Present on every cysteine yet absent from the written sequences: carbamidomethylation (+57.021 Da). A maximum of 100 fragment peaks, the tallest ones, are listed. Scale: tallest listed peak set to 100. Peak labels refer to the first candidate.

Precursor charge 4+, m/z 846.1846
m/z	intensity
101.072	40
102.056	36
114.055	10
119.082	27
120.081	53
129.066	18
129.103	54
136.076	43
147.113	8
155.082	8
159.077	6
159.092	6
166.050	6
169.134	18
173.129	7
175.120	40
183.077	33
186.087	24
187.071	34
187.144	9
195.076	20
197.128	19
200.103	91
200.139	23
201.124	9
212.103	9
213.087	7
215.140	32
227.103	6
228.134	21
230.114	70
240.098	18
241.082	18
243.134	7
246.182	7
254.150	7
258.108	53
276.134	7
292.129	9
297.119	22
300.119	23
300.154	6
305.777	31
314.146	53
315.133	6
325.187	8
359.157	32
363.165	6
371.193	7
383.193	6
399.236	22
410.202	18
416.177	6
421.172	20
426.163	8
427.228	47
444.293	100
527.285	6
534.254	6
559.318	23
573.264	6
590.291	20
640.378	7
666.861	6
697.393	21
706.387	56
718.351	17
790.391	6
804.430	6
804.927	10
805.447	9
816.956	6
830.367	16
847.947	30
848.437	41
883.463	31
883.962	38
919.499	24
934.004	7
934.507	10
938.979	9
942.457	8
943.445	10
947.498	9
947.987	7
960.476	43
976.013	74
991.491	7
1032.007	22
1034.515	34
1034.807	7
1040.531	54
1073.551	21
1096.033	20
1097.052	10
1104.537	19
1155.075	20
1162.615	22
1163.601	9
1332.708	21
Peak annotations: 101.072 -> immonium Q, 102.056 -> immonium E, 120.081 -> immonium F, 136.076 -> immonium Y, 159.077 -> AS internal, 175.120 -> y1, 183.077 -> b2-NH3, 186.087 -> GQ internal, 187.071 -> EG internal, 187.144 -> LT-CO internal, 197.128 -> LT-H2O internal, 200.103 -> b2, 200.139 -> NL-CO internal, 212.103 -> TQ-H2O internal, 215.140 -> LT internal, 228.134 -> NL internal, 230.114 -> TQ internal, 240.098 -> QE-H2O internal, 243.134 -> EL internal, 258.108 -> QE internal, 276.134 -> FQ internal, 292.129 -> YQ internal, 297.119 -> b3-NH3, 314.146 -> b3, 359.157 -> TQE internal, 363.165 -> SFQ internal, 371.193 -> QEL internal, 399.236 -> a4, 410.202 -> b4-NH3, 416.177 -> TQEG internal, 421.172 -> YQE internal, 427.228 -> b4, 444.293 -> y4, 534.254 -> LYQE internal, 559.318 -> y5, 573.264 -> b5-NH3, 590.291 -> b5, 666.861 -> y12++, 706.387 -> y6, 718.351 -> b6, 804.430 -> y14++, 804.927 -> y14++ iso1, 805.447 -> y7, 830.367 -> b7-NH3, 847.947 -> y15++, 883.463 -> y16++, 883.962 -> y16++ iso1, 919.499 -> y8, 938.979 -> y17-NH3++, 942.457 -> b8-H2O, 943.445 -> b8-NH3, 947.498 -> y17++, 960.476 -> b8, 976.013 -> y18++, 1032.007 -> y19-NH3++, 1034.515 -> y9, 1040.531 -> y19++, 1073.551 -> b9, 1096.033 -> y20-NH3++, 1104.537 -> y20++, 1155.075 -> y21++, 1162.615 -> y10, 1332.708 -> y12
Candidate: AQNLYQELLTQEGQASFQGLKDNVFDGLVR (firm)
Modified residues: none | Molecular formula: C149H233N41O49 | Calculated mass: 3380.7001 Da | Mass error: +2.7 ppm | Share of listed intensity explained: 78% | Species: Homo sapiens | Measured neutral mass: 3380.709 Da | Stretches of unproven order: A1-Q2, E7-L8, F17-Q18, G19-L20, G27-V29

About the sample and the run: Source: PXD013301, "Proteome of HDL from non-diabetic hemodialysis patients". The material is from Homo sapiens. The enzyme used for digestion was trypsin. Spectra from Q Exactive.